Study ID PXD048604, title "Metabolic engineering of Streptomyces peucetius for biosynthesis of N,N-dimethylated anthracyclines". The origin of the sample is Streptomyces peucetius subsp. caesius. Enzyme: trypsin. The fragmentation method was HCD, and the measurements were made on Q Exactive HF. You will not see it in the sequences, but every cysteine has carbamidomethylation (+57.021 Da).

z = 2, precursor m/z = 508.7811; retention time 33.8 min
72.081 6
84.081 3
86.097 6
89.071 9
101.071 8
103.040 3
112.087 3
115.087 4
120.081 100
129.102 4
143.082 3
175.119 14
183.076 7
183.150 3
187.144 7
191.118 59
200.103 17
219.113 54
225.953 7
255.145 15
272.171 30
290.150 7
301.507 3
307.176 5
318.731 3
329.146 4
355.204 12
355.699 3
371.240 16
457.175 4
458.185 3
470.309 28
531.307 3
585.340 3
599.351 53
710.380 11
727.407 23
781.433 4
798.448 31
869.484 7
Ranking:
* FAAQEVVPR - 0.99
Modified residues: none | Theoretical neutral mass: 1015.5451 Da | Precursor error: +2.5 ppm | Bonds covered: 8 of 8 | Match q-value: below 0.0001
Assigned peaks: imm. F at 120.08, a2 at 191.12, b2 at 219.11, y5 at 599.35, y7 at 798.45, y2 at 272.17, y4 at 470.31, y6 at 727.41, internal AQ at 200.10, y3 at 371.24, y2-NH3 at 255.15, y1 at 175.12, y6-H2O++ at 355.20, y6-NH3 at 710.38, imm. Q at 101.07, b3 at 290.15, y8 at 869.48, imm. V at 72.08, internal AA-CO at 115.09, internal AQE at 329.15, internal AA at 143.08, y6-NH3++ at 355.70, imm. R-NH3 at 112.09